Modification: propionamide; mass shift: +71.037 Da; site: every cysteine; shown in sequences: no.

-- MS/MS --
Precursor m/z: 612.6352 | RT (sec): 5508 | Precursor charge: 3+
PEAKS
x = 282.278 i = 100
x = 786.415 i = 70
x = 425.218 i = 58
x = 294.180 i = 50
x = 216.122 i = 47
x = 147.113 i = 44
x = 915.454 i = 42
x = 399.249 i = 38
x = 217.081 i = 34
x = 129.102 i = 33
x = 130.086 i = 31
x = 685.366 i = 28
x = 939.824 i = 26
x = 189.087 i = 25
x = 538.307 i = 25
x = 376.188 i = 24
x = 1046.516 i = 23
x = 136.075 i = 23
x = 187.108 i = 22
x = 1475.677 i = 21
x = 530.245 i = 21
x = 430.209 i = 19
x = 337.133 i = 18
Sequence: TDVVDFLMETFIMFK (confidence 0.99)
Theoretical neutral mass: 1834.8885 Da; Precursor mass error: -2.6 ppm; Source protein: Dedicator of cytokinesis 1 (DOCK1, F1MIX6); Species: Bos taurus; Order not fixed by the main ion series: T1-D2, V3-D5, F6-L7
Peaks accounted for: 786.415 y6 | 425.218 y3 | 294.180 y2 | 147.113 y1 | 915.454 y7 | 217.081 b2 | 129.102 y1-18 | 130.086 y1-17 | 685.366 y5 | 189.087 a2 | 538.307 y4 | 376.188 internal-DFL | 1046.516 y8 | 530.245 b5

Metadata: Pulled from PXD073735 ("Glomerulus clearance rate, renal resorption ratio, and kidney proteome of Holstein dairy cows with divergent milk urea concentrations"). This sample is of Bos taurus origin. Conditions of this sample: strain: German Holstein; material: kidney cortex and medulla; medium: total mixed ration, 15% crude protein. Digestion: trypsin. Spectra were acquired on Q Exactive HF.